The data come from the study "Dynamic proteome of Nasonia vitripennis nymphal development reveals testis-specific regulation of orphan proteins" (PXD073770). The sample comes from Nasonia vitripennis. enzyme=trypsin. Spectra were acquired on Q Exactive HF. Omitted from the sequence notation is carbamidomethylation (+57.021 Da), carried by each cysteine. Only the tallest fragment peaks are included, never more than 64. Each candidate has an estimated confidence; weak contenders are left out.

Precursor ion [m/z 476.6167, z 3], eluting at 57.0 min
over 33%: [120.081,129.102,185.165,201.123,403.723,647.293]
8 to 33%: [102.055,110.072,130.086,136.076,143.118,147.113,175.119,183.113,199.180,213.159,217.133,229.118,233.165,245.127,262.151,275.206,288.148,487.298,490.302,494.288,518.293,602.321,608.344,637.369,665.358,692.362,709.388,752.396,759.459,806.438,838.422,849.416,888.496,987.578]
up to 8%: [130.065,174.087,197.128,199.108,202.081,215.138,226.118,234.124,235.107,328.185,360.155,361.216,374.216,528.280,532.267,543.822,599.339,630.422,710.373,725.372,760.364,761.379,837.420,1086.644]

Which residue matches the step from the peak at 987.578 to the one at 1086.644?
Gap 99.066: valine (V), residue mass 99.068.

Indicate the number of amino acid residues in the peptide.
Peptide length = 12 residues.

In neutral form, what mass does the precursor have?
Mass (neutral) 1426.828 Da, computed as (m/z − 1.00728) × 3.

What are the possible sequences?
IVEVVEEELIKK
Probability: 0.99
Also possible: none

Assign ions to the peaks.
102.055 = E immonium, 129.102 = y1-18, 130.086 = y1-17, 147.113 = y1, 185.165 = a2, 213.159 = b2, 275.206 = y2, 328.185 = internal-VEV, 494.288 = y8^2, 543.822 = y9^2, 599.339 = y10-18^2, 608.344 = y10^2, 630.422 = y5, 759.459 = y6, 888.496 = y7, 987.578 = y8, 1086.644 = y9
Apparently also in the isolation window: RMPFDLFENKK [z=3] - 288.148 = b2, 518.293 = y4, 532.267 = b4, 647.293 = b5, 665.358 = y5